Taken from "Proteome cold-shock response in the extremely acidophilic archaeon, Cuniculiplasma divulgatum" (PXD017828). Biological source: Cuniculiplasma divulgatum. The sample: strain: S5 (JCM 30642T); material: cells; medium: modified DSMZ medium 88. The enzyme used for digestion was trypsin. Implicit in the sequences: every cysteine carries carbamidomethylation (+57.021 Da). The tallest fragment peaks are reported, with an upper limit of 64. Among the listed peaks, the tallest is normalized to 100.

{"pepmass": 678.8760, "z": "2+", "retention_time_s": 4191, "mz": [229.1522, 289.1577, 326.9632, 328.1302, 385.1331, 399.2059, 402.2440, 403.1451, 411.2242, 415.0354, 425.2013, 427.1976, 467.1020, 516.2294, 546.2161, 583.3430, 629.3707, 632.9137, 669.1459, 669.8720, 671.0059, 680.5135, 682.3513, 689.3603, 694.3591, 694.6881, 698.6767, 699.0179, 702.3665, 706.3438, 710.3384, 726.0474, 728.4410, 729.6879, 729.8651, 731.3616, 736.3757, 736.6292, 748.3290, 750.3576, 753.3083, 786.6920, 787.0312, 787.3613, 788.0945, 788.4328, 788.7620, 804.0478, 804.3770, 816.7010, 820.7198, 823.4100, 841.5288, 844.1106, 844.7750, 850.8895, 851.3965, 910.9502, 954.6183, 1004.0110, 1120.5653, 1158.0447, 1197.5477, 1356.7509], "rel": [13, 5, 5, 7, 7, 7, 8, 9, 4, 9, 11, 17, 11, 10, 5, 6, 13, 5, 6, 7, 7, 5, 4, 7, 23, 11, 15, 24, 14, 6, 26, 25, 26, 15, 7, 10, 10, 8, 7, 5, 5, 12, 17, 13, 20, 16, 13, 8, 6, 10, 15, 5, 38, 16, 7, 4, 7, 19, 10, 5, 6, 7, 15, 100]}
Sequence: DASEILVNIINR (confidence 99%)
Modified residues: none
Elemental formula: C58H101N17O20
Error: -2.5 ppm
Share of listed intensity explained: 30%
Cleavages seen: 6 of 11
Protein match: Transcription termination factor FttA (fttA, A0A1N5UWI3)
Location: 396-407
Organism: Cuniculiplasma divulgatum
Measured neutral mass: 1355.737 Da
Labelled peaks: 289.1577: y2; 402.2440: y3; 629.3707: y5; 728.4410: y6; 841.5288: y7; 954.6183: y8; 403.1451: b4; 516.2294: b5; 385.1331: b4-H2O; 669.8720: precursor-H2O++; 1356.7509: precursor